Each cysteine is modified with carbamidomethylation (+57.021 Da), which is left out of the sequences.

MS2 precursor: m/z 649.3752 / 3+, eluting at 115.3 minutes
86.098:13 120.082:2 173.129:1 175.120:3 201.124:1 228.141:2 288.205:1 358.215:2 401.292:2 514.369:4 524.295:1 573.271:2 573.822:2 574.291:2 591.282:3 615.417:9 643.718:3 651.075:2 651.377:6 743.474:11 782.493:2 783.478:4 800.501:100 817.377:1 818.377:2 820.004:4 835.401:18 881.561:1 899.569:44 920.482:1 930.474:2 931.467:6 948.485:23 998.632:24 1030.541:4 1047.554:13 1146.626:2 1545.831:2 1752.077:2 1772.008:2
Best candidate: LNFSEPFIVVGQTLLIR 99%
PTMs: none
Calculated mass: 1945.1037 Da
Precursor error: +0.0 ppm
Share of listed intensity explained: 92%
Bonds covered: 11 of 16
Residues the ladder does not order: L1-E5, P6-F7
Peak identities: 800.501 is y7, 899.569 is y8, 998.632 is y9, 948.485 is b8, 835.401 is b7, 1047.554 is b9, 86.098 is immonium L/I, 743.474 is y6, 615.417 is y5, 931.467 is b8-17, 514.369 is y4, 783.478 is y7-17, 1030.541 is b9-17, 175.120 is y1, 591.282 is b5, 120.082 is immonium F, 401.292 is y3, 818.377 is b7-17, 358.215 is internal PFI, 1772.008 is b16, 782.493 is y7-18, 1146.626 is b10, 573.271 is b5-18, 930.474 is b8-18, 1545.831 is b14, 288.205 is y2, 881.561 is y8-18, 817.377 is b7-18

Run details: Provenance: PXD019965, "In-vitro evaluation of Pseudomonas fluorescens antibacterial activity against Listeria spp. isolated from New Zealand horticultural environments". The origin of the sample is Pseudomonas fluorescens. Conditions of this sample: material: cells; medium: BHI broth; time: 24 h growth; extract: whole-cell lysate, tryptic digest. Digestion of the proteins employed trypsin. Spectra were acquired on TripleTOF 6600.